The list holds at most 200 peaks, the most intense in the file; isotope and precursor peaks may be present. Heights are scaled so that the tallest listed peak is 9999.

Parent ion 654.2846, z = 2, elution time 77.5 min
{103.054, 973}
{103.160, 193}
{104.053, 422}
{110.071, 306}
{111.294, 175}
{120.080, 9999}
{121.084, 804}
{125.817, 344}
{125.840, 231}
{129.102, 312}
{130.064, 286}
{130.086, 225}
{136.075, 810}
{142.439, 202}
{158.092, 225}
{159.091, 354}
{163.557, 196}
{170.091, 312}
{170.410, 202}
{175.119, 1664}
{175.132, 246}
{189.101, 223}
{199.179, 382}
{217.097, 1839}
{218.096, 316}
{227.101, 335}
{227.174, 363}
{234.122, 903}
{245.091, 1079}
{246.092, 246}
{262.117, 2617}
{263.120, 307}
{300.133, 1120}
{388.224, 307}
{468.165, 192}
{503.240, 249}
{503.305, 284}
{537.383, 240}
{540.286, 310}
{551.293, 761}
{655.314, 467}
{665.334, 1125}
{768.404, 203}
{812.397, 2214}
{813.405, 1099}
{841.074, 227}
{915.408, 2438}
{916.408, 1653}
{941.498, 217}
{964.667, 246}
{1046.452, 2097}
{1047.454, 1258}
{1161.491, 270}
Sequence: FNMCFNYNVR (high)
PTMs: none
Formula: C58H82N16O15S2
Bond coverage: 7 of 9
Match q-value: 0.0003
Source protein: Mucin-5B (MUC5B, Q9HC84)
Protein positions: 1866-1875
Observed mass: 1306.555 Da
Order not fixed by the main ion series: F1-N2, N8-V9
Explained peaks: imm M (104.053), imm F (120.080), imm F iso1 (121.084), imm Y (136.075), y1-NH3 (158.092), y1 (175.119), a2 (234.122), b2-NH3 (245.091), b2-NH3 iso1 (246.092), b2 (262.117), b2 iso1 (263.120), y3 (388.224), y4 (551.293), y5 (665.334), y6 (812.397), y6 iso1 (813.405), y7 (915.408), y7 iso1 (916.408), y8 (1046.452), y8 iso1 (1047.454)

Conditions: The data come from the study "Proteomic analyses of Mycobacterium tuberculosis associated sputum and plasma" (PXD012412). Organisms in this study: Mycobacterium tuberculosis and Homo sapiens. Protein digestion was performed with trypsin. Setup: Q Exactive, HCD.